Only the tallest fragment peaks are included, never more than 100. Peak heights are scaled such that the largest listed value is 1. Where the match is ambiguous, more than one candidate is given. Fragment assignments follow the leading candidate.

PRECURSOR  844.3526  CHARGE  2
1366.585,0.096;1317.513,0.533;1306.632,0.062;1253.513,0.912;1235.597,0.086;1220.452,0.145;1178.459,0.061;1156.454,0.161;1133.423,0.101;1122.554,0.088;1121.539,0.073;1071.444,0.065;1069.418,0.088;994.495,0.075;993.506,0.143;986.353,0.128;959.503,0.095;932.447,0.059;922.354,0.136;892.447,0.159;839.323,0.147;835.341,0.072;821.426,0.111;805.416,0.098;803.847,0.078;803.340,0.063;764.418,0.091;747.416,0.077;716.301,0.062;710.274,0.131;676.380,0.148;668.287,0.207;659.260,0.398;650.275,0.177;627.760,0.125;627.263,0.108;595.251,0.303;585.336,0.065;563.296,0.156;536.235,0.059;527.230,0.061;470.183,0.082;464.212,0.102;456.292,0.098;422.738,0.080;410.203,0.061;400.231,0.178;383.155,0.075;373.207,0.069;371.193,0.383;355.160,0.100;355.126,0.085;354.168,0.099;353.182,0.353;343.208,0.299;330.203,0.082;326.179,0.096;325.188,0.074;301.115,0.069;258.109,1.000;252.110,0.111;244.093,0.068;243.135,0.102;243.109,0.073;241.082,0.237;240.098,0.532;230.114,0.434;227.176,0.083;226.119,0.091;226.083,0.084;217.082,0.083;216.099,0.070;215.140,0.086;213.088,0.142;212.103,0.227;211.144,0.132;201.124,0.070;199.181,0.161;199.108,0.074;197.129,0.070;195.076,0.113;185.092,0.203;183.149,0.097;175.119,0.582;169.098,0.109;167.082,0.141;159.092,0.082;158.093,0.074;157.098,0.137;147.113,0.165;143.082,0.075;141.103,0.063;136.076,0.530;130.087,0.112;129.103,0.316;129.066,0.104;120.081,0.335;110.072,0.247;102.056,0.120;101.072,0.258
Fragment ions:
| m/z | ion |
|---|---|
| 101.072 | a1 |
| 102.056 | immonium E |
| 120.081 | immonium F |
| 158.093 | y1-NH3 |
| 175.119 | y1 |
| 230.114 | a2 |
| 240.098 | b2-H2O |
| 241.082 | b2-NH3 |
| 258.109 | b2 |
| 353.182 | b3-H2O |
| 354.168 | b3-NH3 |
| 371.193 | b3 |
| 464.212 | y4 |
| 595.251 | y5 |
| 627.263 | y11-CH4SO++ |
| 627.760 | y11-CH4SO++ 13C |
| 659.260 | y11++ |
| 710.274 | y6 |
| 835.341 | p-H2O++ |
| 839.323 | y7 |
| 922.354 | y8-CH4SO |
| 986.353 | y8 |
| 1133.423 | y9 |
| 1156.454 | y10-CH4SO |
| 1220.452 | y10 |
| 1253.513 | y11-CH4SO |
| 1317.513 | y11 |
Assignment: QEIPSFM[Oxidation]EDMSSDR
Probability: 0.99
Formula: C68H106N18O28S2 | Calculated mass: 1686.6865 Da | Precursor error: +2.4 ppm | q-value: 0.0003 | Neutral mass: 1686.691 Da

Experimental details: Species: Drosophila melanogaster. The peptides result from digestion with trypsin. Precursors were fragmented using HCD; instrument: Q Exactive.